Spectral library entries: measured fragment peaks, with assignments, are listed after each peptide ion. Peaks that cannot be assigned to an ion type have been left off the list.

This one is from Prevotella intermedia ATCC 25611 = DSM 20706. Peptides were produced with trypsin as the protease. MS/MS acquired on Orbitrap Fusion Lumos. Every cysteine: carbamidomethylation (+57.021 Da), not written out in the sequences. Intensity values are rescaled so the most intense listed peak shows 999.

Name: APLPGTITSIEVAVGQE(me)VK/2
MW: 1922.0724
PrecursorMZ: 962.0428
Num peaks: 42
129.102 88 y1-H2O
141.102 406 a2
147.113 120 y1
155.081 186 int(PG)
169.097 999 b2
183.149 99 int(PL-CO)
186.087 73 int(GQ)
211.144 97 int(PL)
215.139 76 int(TI)
228.134 80 int(AVG)
238.119 322 int(PGT-H2O)
246.181 134 y2
256.129 508 int(PGT)
264.171 187 b3-H2O
282.181 221 b3
329.146 161 int(GQE(me))
369.213 227 int(LPGT)
371.228 100 y3-H2O
389.239 103 y3
428.214 102 int(VGQE(me))
470.261 141 int(PGTIT)
500.271 106 y4-NH3
517.298 98 y4
557.293 114 y5-NH3
574.319 635 y5
650.389 61 b7
673.388 381 y6
744.424 498 y7
812.450 128 y16-H2O(2+)
821.456 270 y16(2+)
843.492 307 y8
877.998 62 y17(2+)
954.524 67 y9-H2O
972.534 483 y9
1068.593 105 y10-NH3
1080.591 88 b11
1085.619 226 y10
1172.649 435 y11
1273.697 723 y12
1386.781 196 y13
1544.847 156 y15
1641.900 371 y16
Probability: 90%

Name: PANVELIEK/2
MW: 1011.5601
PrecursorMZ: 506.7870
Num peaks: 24
84.080 148 K-NH3 immonium
86.096 640 L/I immonium
102.054 90 E immonium
129.102 388 y1-H2O
130.086 227 y1-NH3
141.102 999 a2
147.112 328 y1
169.097 880 b2
186.123 148 int(NV-CO)
214.118 68 int(NV)
258.144 272 y2-H2O
276.155 209 y2
283.139 367 b3
342.201 102 int(VEL)
343.160 115 int(NVE)
389.239 291 y3
456.244 232 int(NVEL)
502.323 223 y4
511.252 205 b5
624.335 289 b6
631.365 276 y5
730.433 116 y6
844.476 571 y7
915.514 511 y8
Probability: 99%

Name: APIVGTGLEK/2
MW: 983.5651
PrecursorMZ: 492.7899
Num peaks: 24
84.044 61 E-H2O immonium
84.080 192 K-NH3 immonium
86.096 870 L/I immonium
129.102 524 y1-H2O
130.086 144 y1-NH3
141.102 444 a2
147.112 268 y1
169.097 594 b2
171.112 39 int(GL)
183.149 457 int(PI-CO)
211.144 266 int(PI)
258.145 65 y2-H2O
276.155 87 y2
282.181 183 b3
310.212 71 int(PIV)
446.260 97 y4
457.271 277 y9(2+)
547.310 76 y5
586.313 46 y6-H2O
604.329 653 y6
685.385 49 y7-H2O
703.398 999 y7
816.481 458 y8
913.536 55 y9
Probability: 99%